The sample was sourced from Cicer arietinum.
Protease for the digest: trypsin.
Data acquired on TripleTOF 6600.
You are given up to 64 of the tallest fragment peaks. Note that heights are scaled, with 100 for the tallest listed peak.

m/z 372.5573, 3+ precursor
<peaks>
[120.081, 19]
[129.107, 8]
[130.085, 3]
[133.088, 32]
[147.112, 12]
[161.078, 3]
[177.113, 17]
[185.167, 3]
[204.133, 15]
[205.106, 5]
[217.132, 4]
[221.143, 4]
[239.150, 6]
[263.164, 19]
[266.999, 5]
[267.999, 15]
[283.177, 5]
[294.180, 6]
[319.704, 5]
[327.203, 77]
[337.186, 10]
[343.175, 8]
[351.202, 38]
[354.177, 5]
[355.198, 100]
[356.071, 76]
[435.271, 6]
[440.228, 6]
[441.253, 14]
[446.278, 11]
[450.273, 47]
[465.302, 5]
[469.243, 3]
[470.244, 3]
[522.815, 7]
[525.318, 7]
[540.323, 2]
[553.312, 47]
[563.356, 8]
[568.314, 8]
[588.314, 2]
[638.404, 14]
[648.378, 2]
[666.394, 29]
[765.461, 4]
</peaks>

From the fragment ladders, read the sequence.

From precursor m/z 372.5573 and charge 3+, the neutral mass comes to 1114.650 Da.

y ions in order from the C-terminus, measured from water plus a proton (19.018):
y1 147.112: +128.094 = K
y2 204.133: +57.021 = G
y3 351.202: +147.069 = F
y4 450.273: +99.071 = V
y5 563.356: +113.083 = L/I
Mass difference, last y ion to MH+: 552.30 = a gap (residues unknown)

b fragments, read from the N-terminus, starting with one proton (1.007):
b(n) 343.175: +342.168 = a gap (could be R + W, in either order)
b(n) 440.228: +97.053 = P
b(n) 553.312: +113.084 = L/I
b(n) 666.394: +113.082 = L/I
b(n) 765.461: +99.067 = V
How far from the last b ion to MH+ minus water? 332.19 = a gap (residues unknown)

So far the sequence reads [342.168]PLLVFGK, with masses in place of the unread parts. L = Leu or Ile.

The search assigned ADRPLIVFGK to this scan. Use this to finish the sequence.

342.168 = ADR (calculated 342.165)
Peptide mass: 1114.650 Da (calculated).

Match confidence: 0.99
Fragment annotation: 120.081 -> immonium F | 130.085 -> y1-NH3 | 147.112 -> y1 | 204.133 -> y2 | 343.175 -> b3 | 351.202 -> y3 | 440.228 -> b4 | 450.273 -> y4 | 465.302 -> y8 2+ | 522.815 -> y9 2+ | 525.318 -> a5 | 553.312 -> b5 | 563.356 -> y5 | 638.404 -> a6 | 648.378 -> b6-H2O | 666.394 -> b6 | 765.461 -> b7